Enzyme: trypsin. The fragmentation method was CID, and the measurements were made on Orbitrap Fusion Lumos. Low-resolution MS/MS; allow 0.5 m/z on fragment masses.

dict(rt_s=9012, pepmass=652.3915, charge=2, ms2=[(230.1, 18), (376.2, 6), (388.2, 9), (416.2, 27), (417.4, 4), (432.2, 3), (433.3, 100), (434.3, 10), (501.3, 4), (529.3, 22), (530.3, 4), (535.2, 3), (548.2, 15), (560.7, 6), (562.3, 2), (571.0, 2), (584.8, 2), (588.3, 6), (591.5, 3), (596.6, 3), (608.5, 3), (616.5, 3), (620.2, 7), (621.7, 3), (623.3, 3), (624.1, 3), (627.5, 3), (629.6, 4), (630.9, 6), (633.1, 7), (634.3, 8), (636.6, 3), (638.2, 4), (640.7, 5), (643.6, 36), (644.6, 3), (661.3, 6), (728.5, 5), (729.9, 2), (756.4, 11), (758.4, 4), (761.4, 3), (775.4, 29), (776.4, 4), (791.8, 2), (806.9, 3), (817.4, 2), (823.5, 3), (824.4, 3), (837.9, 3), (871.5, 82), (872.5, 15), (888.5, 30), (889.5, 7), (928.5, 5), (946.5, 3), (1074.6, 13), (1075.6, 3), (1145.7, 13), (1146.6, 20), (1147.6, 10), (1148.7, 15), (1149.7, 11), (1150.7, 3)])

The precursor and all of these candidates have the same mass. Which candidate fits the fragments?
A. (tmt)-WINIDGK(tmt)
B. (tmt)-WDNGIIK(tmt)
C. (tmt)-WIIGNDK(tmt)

Best fit: A

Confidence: secure, 99%
Peak identities: 376.2 = y1, 388.2 = a1, 416.2 = b1, 417.4 = b1 isotope, 433.3 = y2, 434.3 = y2 isotope, 501.3 = a2, 529.3 = b2, 548.2 = y3, 643.6 = precursor-H2O++, 661.3 = y4, 728.5 = a4, 756.4 = b4, 758.4 = y5-NH3, 775.4 = y5, 776.4 = y5 isotope, 871.5 = b5, 872.5 = b5 isotope, 888.5 = y6, 889.5 = y6 isotope, 928.5 = b6